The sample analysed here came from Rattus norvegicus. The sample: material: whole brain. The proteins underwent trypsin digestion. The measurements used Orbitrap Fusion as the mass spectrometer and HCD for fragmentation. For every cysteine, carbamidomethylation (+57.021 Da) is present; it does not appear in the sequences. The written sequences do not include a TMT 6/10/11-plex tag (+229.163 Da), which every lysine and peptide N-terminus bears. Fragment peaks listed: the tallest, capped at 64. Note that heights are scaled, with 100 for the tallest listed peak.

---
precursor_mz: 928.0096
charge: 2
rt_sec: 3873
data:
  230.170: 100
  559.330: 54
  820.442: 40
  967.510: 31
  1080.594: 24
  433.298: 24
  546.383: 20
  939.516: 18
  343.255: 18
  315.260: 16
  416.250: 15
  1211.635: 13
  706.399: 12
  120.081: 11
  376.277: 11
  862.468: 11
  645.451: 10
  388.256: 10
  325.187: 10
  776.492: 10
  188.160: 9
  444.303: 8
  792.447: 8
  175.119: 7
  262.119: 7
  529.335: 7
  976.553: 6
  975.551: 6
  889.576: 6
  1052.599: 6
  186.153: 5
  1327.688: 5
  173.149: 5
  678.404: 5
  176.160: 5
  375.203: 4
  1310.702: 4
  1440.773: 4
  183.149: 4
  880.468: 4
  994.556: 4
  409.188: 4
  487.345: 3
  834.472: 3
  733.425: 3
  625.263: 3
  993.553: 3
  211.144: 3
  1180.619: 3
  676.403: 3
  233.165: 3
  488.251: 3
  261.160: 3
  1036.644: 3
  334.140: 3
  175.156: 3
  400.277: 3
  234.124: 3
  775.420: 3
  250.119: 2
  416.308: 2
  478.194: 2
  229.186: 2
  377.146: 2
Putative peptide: WLFGELPLNYFAR [fairly confident]
Modified residues: only the fixed ones
Molecular formula: C89[13C]4H132N19[15N]O20
Calculated monoisotopic mass: 1854.0031 Da
Bonds covered: 7 of 12
From protein: TBC1 domain family member 24 (Tbc1d24, A0A0G2K5B0)
Position in protein: 215-227
Stretches of unproven order: P7-A12
Explained peaks:
* 120.081 = F immonium
* 175.119 = y1
* 230.170 = whole tag
* 388.256 = a1
* 416.250 = b1
* 529.335 = b2
* 676.403 = b3
* 733.425 = b4
* 834.472 = a5
* 862.468 = b5
* 880.468 = y7
* 975.551 = b6
* 976.553 = b6 M+1
* 993.553 = y8
* 994.556 = y8 M+1